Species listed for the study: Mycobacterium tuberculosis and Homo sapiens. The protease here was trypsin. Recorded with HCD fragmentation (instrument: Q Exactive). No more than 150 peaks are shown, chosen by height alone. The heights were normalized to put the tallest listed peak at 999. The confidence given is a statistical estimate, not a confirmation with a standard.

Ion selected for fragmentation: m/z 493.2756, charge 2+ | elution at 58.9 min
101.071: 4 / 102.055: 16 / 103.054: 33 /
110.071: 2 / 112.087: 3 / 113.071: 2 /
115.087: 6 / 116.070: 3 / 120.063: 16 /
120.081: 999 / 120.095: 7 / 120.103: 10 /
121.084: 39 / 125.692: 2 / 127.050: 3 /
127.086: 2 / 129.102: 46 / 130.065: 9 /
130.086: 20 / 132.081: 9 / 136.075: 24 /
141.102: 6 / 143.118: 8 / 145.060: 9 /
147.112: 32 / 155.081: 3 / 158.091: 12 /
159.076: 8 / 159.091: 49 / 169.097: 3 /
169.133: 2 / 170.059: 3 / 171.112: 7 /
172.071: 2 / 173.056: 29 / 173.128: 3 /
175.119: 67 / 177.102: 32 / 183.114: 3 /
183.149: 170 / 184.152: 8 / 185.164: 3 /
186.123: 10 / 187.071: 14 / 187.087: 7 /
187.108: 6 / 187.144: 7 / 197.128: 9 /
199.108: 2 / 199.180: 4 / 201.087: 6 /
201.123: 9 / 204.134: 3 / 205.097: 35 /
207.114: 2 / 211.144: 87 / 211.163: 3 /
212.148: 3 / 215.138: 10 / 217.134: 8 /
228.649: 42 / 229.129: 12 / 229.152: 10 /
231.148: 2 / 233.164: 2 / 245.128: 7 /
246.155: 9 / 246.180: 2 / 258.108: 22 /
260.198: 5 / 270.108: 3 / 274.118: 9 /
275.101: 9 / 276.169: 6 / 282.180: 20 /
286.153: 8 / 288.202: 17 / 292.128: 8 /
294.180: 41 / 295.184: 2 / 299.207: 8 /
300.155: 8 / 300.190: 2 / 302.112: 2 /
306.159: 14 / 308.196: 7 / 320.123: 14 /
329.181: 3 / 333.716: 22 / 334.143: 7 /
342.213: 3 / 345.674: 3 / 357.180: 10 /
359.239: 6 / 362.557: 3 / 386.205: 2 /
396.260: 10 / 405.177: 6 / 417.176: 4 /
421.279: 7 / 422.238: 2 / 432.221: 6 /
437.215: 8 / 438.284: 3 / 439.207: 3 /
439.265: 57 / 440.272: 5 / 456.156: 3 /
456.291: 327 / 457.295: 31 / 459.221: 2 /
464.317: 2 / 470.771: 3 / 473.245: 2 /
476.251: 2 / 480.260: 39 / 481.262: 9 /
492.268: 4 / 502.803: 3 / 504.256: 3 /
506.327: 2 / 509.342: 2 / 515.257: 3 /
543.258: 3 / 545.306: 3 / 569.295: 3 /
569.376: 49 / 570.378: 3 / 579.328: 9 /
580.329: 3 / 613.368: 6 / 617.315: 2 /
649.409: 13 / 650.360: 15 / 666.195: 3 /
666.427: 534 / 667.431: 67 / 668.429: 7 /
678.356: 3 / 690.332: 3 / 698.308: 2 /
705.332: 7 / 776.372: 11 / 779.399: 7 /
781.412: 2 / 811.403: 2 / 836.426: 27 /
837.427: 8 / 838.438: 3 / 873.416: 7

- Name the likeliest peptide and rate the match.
  N[Deamidated]GFPLPLAR 0.98

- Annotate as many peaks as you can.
  y1 (175.119) | y2 (246.155) | y3 (359.239) | y4 (456.291) | y4^2+ (228.649) | y5 (569.376) | y6 (666.427) | y6^2+ (333.716) | b2 (173.056) | b3 (320.123) | b4 (417.176) | y1-NH3 (158.091) | y2-NH3 (229.129) | y3-NH3 (342.213) | y4-H2O (438.284) | y4-NH3 (439.265) | b3-H2O (302.112) | a2 (145.060) | a3 (292.128) | int GF-CO (177.102) | int PL-CO (183.149) | int GF (205.097) | int PL (211.144) | int FP-CO (217.134) | int FP (245.128) | int PLA (282.180) | int PLP (308.196) | int PLPL (421.279) | immonium R-NH3 (112.087) | immonium F (120.081) | immonium F isotope (121.084) | int PL-CO isotope (184.152) | int PL isotope (212.148) | y4^2+ isotope (229.152) | y4-NH3 isotope (440.272) | y4 isotope (457.295) | y5 isotope (570.378) | y6 isotope (667.431) | y6 2nd isotope (668.429)

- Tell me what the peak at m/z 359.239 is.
  Identity of m/z 359.239: y3 - the last 3 residues (LAR), charge 1+.

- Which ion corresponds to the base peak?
  Identity of m/z 120.081: immonium F - the immonium ion of phenylalanine.